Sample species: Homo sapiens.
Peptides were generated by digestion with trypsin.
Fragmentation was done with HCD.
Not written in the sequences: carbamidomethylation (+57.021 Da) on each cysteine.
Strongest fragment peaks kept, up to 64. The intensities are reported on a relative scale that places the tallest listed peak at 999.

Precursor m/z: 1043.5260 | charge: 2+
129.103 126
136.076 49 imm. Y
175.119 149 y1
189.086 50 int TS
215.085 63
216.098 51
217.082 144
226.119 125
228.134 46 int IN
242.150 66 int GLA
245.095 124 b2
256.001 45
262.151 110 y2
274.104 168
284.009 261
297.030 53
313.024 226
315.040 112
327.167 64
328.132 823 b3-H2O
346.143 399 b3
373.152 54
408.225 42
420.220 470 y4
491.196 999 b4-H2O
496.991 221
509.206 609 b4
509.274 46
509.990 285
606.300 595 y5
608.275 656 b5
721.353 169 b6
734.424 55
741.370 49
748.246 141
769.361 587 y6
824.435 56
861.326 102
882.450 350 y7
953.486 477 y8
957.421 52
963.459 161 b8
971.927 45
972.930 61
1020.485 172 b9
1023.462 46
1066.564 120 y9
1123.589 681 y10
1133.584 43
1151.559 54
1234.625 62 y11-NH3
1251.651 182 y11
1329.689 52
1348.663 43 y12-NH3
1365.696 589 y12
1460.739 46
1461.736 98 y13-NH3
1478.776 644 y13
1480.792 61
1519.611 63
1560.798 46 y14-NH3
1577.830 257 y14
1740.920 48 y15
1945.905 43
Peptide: (ac)-AMTYVINQGLALYWGTSR, 0.99
Mods: acetylation on the N-terminus
Molecular formula: C95H144N24O27S
Precursor error: +1.0 ppm
Measured neutral mass: 2085.037 Da